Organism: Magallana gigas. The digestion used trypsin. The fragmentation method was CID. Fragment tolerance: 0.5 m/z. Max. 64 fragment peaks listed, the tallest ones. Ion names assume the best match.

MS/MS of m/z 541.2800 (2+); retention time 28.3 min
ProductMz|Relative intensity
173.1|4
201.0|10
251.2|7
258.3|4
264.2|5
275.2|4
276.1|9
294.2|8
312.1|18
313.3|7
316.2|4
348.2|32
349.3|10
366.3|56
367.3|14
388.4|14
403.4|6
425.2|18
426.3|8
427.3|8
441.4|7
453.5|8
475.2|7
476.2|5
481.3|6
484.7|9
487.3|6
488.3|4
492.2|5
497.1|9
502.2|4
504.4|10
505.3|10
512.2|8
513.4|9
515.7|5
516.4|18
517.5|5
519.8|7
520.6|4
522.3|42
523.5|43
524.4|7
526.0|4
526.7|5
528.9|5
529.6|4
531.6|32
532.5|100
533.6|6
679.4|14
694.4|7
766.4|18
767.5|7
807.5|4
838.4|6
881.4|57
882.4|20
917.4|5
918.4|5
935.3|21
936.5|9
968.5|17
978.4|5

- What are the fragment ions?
  275.2  y2
388.4  y3
516.4  y4
679.4  y5
766.4  y6
881.4  y7
441.4  y7 2+
968.5  y8
484.7  y8 2+
201.0  b2
316.2  b3
694.4  b6
807.5  b7
917.4  b8-H2O
918.4  b8-NH3
173.1  a2
532.5  precursor-H2O 2+
517.5  y4 isotope
767.5  y6 isotope
882.4  y7 isotope

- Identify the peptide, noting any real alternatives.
  LSDSYQLQK (0.99)

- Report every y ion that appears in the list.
  y2, y3, y4, y5, y6, y7 and y8.

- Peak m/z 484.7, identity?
  m/z 484.7 is assigned as y8 2+, that is, the last 8 residues (SDSYQLQK), charge 2+.